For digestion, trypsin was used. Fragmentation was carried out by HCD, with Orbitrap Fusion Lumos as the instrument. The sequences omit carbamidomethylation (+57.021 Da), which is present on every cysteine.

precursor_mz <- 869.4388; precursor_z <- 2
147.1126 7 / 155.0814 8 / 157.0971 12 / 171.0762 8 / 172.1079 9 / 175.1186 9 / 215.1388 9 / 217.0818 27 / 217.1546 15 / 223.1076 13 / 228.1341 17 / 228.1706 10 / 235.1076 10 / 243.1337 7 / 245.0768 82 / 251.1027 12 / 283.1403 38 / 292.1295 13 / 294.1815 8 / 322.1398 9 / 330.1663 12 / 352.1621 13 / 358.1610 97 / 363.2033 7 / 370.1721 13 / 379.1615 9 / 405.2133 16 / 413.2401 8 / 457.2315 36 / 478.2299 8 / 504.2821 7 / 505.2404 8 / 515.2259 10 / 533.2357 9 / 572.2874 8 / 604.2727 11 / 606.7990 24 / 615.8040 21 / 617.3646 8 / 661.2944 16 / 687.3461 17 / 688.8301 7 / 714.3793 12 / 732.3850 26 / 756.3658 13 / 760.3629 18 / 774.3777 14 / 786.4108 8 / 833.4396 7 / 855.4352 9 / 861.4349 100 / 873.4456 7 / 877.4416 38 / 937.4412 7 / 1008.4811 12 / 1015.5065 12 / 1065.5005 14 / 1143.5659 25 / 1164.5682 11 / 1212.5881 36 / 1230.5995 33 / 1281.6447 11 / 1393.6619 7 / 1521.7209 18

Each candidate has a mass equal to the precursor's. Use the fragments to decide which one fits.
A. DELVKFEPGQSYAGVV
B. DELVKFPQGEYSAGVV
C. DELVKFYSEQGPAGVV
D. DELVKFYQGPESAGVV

Selected: A, DELVKFEPGQSYAGVV. For the b and y ions, the match counts are 15 for A, 10 for B, 8 for C and 8 for D.

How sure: 99%
Peak assignments:
217.1546  y2+
877.4416  y9+
1281.6447  y12+
245.0768  b2+
358.1610  b3+
457.2315  b4+
732.3850  b6+
861.4349  b7+
1015.5065  b9+
1143.5659  b10+
572.2874  b10++
1230.5995  b11+
615.8040  b11++
1393.6619  b12+
1521.7209  b14+
714.3793  b6-H2O+
1212.5881  b11-H2O+
606.7990  b11-H2O++
217.0818  a2+
330.1663  a3+
833.4396  a7+
155.0814  int. PG
157.0971  int. GV
215.1388  int. EL-CO
223.1076  int. SY-CO
228.1341  int. AGV
228.1706  int. VK
235.1076  int. YA
243.1337  int. EL
251.1027  int. SY
283.1403  int. PGQ
292.1295  int. YAG
322.1398  int. SYA
370.1721  int. PGQS
379.1615  int. QSY
405.2133  int. KFE
504.2821  int. VKFE
533.2357  int. PGQSY
604.2727  int. PGQSYA